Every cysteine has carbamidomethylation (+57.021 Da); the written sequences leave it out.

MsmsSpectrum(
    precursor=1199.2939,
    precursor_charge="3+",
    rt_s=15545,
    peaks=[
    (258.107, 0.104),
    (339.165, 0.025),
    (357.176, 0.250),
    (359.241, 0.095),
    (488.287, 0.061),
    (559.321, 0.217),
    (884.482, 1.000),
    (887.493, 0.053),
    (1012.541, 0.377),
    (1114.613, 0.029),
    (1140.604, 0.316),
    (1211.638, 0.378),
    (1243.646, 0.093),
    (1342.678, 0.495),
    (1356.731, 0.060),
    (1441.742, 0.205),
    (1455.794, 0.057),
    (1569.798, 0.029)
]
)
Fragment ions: y3 359.24, y4 488.29, y5 559.32, y8 884.48, y9 1012.54, y10 1140.60, y11 1211.64, y12 1342.68, y13 1441.74, y14 1569.80, b2 258.11, b3 357.18, b10 1114.61, b11 1243.65, b12 1356.73, b13 1455.79, b3-H2O 339.17
Best match: QEVPLYGTLLELVSEINQQVMAQQPEVAEALR
Confidence: 0.99
Chemical formula: C158H259N41O52S
Theoretical neutral mass: 3594.8603 Da
Intensity explained: 99%
Bonds covered: 16 of 31
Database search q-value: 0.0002
Taxon: Pseudomonas putida
Neutral mass: 3594.860 Da

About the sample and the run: The sample comes from Pseudomonas putida KT2440. Sample conditions: strain: PaW85 (KT2440 isogenic); material: whole cells; genotype: wild type; medium: M9 glucose + casamino acids; time: mid-log phase. The digest was prepared with trypsin. Instrument | LTQ Orbitrap XL.